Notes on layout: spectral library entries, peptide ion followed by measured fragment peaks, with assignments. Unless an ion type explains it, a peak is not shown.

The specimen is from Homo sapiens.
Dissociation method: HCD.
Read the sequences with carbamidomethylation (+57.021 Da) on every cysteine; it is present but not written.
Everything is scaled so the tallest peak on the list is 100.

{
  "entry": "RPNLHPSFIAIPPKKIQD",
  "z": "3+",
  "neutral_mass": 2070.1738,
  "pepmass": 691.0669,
  "peakList": [[825.483, 100, "y7"], [567.315, 60, "b10++"], [531.797, 40, "b9++"], [466.249, 36, "b8-H2O++"], [618.348, 33, "b5"], [475.254, 32, "b8++"], [413.245, 27, "y7++"], [401.720, 18, "b7++"], [728.431, 14, "y6"], [392.715, 13, "b7-H2O++"], [1246.708, 13, "b11"], [451.303, 11, "internal-PPKK"], [1218.711, 10, "a11"], [1133.624, 10, "b10"], [1009.603, 6, "y9"], [938.569, 6, "y8"], [564.388, 6, "internal-PPKKI"], [949.500, 6, "b8"], [323.208, 6, "internal-PPK"], [623.857, 5, "b11++"], [808.462, 5, "y7-NH3"], [503.285, 4, "y4"], [309.678, 4, "b5++"], [516.283, 4, "internal-PSFIA"], [590.355, 4, "a5"], [244.092, 3, "y2-H2O"], [245.076, 3, "y2-NH3"], [558.808, 3, "b10-H2O++ iso1"], [1122.688, 3, "y10"], [631.378, 3, "y5"], [262.103, 3, "y2"], [481.288, 3, "b4"], [558.311, 3, "b10-H2O++"], [226.155, 3, "internal-PK"], [332.160, 2, "internal-PSF"], [807.475, 2, "y7-H2O"], [314.151, 2, "internal-PSF-H2O"], [364.718, 2, "y6++"], [445.245, 2, "internal-PSFI"], [905.545, 2, "b16++"], [1062.590, 2, "b9"], [358.203, 2, "b6++"], [467.333, 2, "internal-PKKI"], [469.789, 2, "y8++"]]
}
Confidence: 99%

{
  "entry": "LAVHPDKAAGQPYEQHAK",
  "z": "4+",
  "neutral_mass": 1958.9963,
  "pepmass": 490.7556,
  "peakList": [[129.102, 100, "y1-H2O"], [872.422, 63, "y7"], [436.713, 39, "y7++"], [308.171, 37, "internal-AVH"], [612.306, 33, "y5"], [147.112, 32, "y1"], [775.369, 30, "y6"], [136.075, 25, "immonium Y"], [355.208, 23, "y3"], [157.133, 22, "a2"], [130.086, 21, "y1-NH3"], [185.128, 20, "b2"], [770.377, 16, "y14++"], [466.239, 15, "y4-NH3"], [218.149, 14, "y2"], [483.264, 14, "y4"], [341.181, 11, "internal-PDK"], [421.255, 11, "b4"], [726.316, 11, "internal-PYEQHA"], [412.216, 11, "internal-PDKA"], [594.297, 11, "y5-H2O"], [655.280, 10, "internal-PYEQH"], [472.249, 9, "b10-NH3++"], [395.166, 9, "internal-EQH"]]
}
Confidence: 99%

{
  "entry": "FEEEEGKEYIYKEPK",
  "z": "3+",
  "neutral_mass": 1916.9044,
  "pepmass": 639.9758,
  "peakList": [[120.081, 100, "immonium F"], [249.123, 77, "a2"], [244.165, 67, "y2"], [821.402, 65, "y13++"], [277.118, 46, "b2"], [664.365, 32, "y5"], [885.924, 29, "y14++"], [129.102, 26, "y1-H2O"], [812.397, 25, "y13-H2O++"], [627.840, 17, "y10++"], [692.361, 17, "y11++"], [876.918, 16, "y14-H2O++"], [355.197, 15, "y3-H2O"], [756.882, 15, "y12++"], [226.154, 13, "y2-H2O"], [136.076, 12, "immonium Y"], [777.456, 12, "y6"], [241.083, 10, "internal-EE-H2O"], [259.091, 10, "internal-EE"], [940.513, 10, "y7"], [1069.555, 10, "y8"], [748.374, 9, "y12-NH3++"], [147.112, 9, "y1"], [683.357, 9, "y11-H2O++"], [978.404, 9, "b8"], [501.304, 8, "y4"], [373.207, 8, "y3"], [292.164, 7, "internal-YK"], [406.159, 7, "b3"], [837.884, 7, "b13++"], [421.207, 6, "internal-KEY"], [186.123, 6, "internal-GK"], [130.086, 3, "y1-NH3"]]
}
Confidence: 99%

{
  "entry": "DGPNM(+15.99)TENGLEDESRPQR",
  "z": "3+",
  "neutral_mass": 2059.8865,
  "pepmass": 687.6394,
  "peakList": [[765.862, 100, "y13++"], [630.291, 64, "y16+++"], [715.339, 44, "y12++"], [807.384, 35, "y14-CH4SO++"], [651.316, 29, "y11++ iso1"], [650.815, 26, "y11++"], [756.860, 14, "y13-H2O++"], [896.406, 12, "y15++"], [839.381, 12, "y14++"], [593.795, 11, "y10++"], [400.230, 8, "y3"], [830.379, 8, "y14-H2O++"], [270.110, 7, "b3"], [467.191, 7, "b5-CH4SO"], [322.186, 5, "y5++"], [175.119, 4, "y1"]]
}
Confidence: 99%

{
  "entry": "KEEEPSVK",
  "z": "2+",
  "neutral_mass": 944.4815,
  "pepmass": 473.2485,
  "peakList": [[464.735, 100, "prec-NH3++"], [817.394, 100, "y7"], [129.102, 73, "y1-H2O"], [430.266, 62, "y4"], [688.354, 45, "y6"], [799.385, 37, "b7"], [147.113, 36, "y1"], [130.087, 19, "y1-NH3"], [516.231, 16, "b4"], [240.134, 15, "b2-H2O"], [700.318, 15, "b6"], [464.243, 11, "prec-H2O++"], [559.306, 11, "y5"], [499.203, 10, "b4-NH3"], [246.180, 9, "y2"], [682.303, 9, "b6-H2O"], [670.338, 8, "y6-H2O"], [771.387, 7, "a7"], [412.253, 7, "y4-H2O"], [241.117, 7, "b2-NH3"], [541.298, 7, "y5-H2O"], [781.373, 7, "b7-H2O"], [266.149, 4, "internal-PSV-H2O"], [333.211, 4, "y3"], [258.144, 4, "b2"], [498.214, 3, "b4-H2O"], [284.160, 3, "internal-PSV"], [683.290, 2, "b6-NH3"], [387.186, 2, "b3"], [185.091, 2, "internal-PS"], [259.091, 2, "internal-EE"], [241.081, 2, "internal-EE-H2O"], [228.171, 2, "y2-H2O"], [167.082, 1, "internal-PS-H2O"]]
}
Confidence: 99%